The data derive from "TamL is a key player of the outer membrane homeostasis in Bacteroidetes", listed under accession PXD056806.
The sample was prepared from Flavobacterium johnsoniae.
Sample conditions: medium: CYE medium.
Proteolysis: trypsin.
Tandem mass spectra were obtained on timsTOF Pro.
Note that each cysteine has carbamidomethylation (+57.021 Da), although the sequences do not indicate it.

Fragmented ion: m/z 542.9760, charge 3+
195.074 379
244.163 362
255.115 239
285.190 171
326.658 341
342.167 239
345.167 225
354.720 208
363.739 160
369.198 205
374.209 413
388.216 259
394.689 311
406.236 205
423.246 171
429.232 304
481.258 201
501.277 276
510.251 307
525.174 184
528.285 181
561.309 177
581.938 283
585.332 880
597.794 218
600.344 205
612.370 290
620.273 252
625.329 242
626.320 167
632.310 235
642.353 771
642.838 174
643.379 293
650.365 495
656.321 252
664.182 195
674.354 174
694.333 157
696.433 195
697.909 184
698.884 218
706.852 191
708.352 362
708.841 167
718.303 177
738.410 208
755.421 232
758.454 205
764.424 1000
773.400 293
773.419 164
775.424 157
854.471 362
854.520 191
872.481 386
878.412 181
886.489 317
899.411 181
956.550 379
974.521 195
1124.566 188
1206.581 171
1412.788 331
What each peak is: 244.16 = y2, 585.33 = y5, 642.35 = y6, 854.52 = y8, 650.37 = y12^2+, 1412.79 = y13, 764.42 = y14^2+, 429.23 = b4, 773.40 = b7, 872.48 = b8, 625.33 = y6-17, 738.41 = y7-17, 697.91 = y13-18^2+, 755.42 = y14-18^2+, 854.47 = b8-18
Likeliest peptide: VDLTDKTVIGNINPK
ID confidence: 99%
Competing matches: nothing close
Monoisotopic mass: 1625.8988 Da
Precursor mass error: +4.5 ppm
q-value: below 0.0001
Species: Flavobacterium johnsoniae
Observed mass: 1625.906 Da